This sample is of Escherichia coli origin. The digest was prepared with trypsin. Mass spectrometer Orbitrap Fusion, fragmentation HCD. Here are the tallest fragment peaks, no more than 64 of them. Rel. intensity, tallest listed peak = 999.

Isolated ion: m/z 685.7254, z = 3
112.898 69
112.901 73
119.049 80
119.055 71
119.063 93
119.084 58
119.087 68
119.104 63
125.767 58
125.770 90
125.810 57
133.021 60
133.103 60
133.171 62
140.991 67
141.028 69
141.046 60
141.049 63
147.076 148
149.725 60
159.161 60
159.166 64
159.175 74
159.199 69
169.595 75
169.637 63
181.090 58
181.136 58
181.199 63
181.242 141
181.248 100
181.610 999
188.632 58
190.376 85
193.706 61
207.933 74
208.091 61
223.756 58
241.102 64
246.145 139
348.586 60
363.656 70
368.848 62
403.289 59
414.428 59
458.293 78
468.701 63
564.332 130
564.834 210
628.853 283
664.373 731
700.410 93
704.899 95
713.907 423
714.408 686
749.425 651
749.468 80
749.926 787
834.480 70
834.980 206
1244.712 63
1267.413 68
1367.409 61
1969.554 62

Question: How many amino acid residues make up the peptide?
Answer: It has 16 residues.

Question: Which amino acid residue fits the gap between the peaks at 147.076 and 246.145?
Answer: Peak-to-peak difference 99.069; matches valine (V), residue mass 99.068.

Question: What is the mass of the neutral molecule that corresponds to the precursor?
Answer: Neutral mass = 3 × (m/z − 1.00728) = 2054.154 Da.

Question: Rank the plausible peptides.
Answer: (+229.16)-K(+229.16)DVNPDEAVAIGAAVQ [0.99]

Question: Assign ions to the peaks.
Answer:
* 147.076 = y1
* 246.145 = y2
* 458.293 = b4^2
* 564.332 = b6^2
* 628.853 = b7^2
* 664.373 = b8^2
* 704.899 = b9-H2O^2
* 713.907 = b9^2
* 714.408 = b9^2 isotope
* 749.425 = b10^2
* 749.926 = b10^2 isotope
* 834.480 = b12^2

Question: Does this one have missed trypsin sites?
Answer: Missed sites: 1, after K1.

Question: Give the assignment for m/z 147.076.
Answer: Assignment for m/z 147.076: y1, i.e. the last residue (Q), charge 1+.

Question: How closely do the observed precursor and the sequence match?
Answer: Calculated m/z 685.7211 implies an error of +6.3 ppm.